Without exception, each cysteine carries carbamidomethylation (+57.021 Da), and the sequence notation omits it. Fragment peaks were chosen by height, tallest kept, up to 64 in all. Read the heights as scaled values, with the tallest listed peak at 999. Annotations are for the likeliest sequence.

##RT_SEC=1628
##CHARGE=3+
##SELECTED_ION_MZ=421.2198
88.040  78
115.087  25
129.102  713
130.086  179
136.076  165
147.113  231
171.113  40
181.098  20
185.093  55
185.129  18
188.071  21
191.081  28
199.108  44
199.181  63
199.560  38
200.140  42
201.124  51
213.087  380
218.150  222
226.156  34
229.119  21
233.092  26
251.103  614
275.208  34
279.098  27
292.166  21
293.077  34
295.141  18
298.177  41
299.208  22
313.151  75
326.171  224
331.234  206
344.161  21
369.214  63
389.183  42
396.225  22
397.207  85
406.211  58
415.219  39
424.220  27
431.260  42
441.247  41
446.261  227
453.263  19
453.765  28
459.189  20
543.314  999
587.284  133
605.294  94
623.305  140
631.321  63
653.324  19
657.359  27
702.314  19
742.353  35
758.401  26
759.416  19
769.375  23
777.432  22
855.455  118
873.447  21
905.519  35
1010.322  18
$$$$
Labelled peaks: 147.113 [y(1) +K], 218.150 [y(2) +A], 331.234 [y(3) +I], 446.261 [y(4) +D], 543.314 [y(5) +P], 657.359 [y(6) +N], 758.401 [y(7) +T], 855.455 [y(8) +P], 279.098 [b(2) +DY], 605.294 [b(5) +KPT], 129.102 [y(1)-H2O], 130.086 [y(1)-NH3], 200.140 [y(2)-H2O], 201.124 [y(2)-NH3], 389.183 [b(3)-H2O], 587.284 [b(5)-H2O], 702.314 [b(6)-NH3], 88.040 [a(1)], 251.103 [a(2)], 415.219 [p-H2O 3+], 631.321 [p 2+], 171.113 [int. PT-CO], 181.098 [int. PT-H2O], 185.093 [int. PD-CO], 185.129 [int. IA], 199.108 [int. PT], 213.087 [int. PD], 226.156 [int. KP], 229.119 [int. DI], 292.166 [int. YK], 295.141 [int. PTN-H2O], 313.151 [int. PTN], 326.171 [int. PDI], 397.207 [int. PDIA], 441.247 [int. KPTN], 136.076 [immonium Y]
Best candidate: DYKPTNPDIAK
Confidence: 99%
Competing matches: none close
PTMs: none; Molecular formula: C56H88N14O19; Explained intensity: 85%; From protein: Aldehyde-alcohol dehydrogenase (adhE, A0A0B7H3C5); Neutral mass: 1260.638 Da; Residues whose order the peaks leave open: D1-Y2

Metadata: Conditions of this sample: organism: Treponema phagedenis; material: cell pellet. Proteolysis: trypsin. Analysis was carried out on Q Exactive.